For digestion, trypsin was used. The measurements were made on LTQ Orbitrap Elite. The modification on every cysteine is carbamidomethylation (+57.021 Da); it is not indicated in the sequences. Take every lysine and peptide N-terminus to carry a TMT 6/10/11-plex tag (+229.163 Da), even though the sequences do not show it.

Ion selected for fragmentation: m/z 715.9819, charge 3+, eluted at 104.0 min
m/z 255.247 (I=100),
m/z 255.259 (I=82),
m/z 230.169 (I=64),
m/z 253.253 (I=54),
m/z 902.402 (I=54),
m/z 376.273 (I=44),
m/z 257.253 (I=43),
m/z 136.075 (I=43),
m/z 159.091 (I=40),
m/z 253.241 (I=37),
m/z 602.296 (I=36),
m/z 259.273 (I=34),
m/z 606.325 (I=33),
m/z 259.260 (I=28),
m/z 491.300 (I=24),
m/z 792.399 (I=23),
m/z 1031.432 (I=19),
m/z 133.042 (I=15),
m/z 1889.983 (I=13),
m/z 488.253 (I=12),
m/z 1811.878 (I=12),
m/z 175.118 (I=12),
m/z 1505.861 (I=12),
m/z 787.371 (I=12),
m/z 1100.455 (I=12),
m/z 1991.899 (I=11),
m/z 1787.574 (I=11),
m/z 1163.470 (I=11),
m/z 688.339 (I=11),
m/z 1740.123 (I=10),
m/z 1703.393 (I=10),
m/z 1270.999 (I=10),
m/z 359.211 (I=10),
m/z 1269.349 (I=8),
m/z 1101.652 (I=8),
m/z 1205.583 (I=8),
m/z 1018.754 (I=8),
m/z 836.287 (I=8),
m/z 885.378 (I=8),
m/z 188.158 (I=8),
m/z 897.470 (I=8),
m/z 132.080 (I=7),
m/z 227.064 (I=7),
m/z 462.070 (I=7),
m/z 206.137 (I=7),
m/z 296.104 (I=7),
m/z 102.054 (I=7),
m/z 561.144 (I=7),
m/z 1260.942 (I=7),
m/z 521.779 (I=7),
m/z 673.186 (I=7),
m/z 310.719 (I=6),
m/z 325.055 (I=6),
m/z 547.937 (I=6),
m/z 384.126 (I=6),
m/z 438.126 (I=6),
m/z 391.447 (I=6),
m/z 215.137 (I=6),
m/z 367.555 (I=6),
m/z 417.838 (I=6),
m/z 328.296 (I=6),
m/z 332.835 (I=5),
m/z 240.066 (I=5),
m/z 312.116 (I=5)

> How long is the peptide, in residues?
13 residues.

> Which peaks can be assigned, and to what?
102.054 imm(E)
133.042 imm(C(cam))
136.075 imm(Y)
159.091 imm(W)
230.169 intact tag
359.211 b1
376.273 y1
488.253 b2
491.300 y2
602.296 b3
606.325 y3
787.371 b5
792.399 y4
885.378 b6-NH3
902.402 b6
1031.432 b7

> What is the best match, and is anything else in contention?
- EENNADECYWDDK (prob. 99%)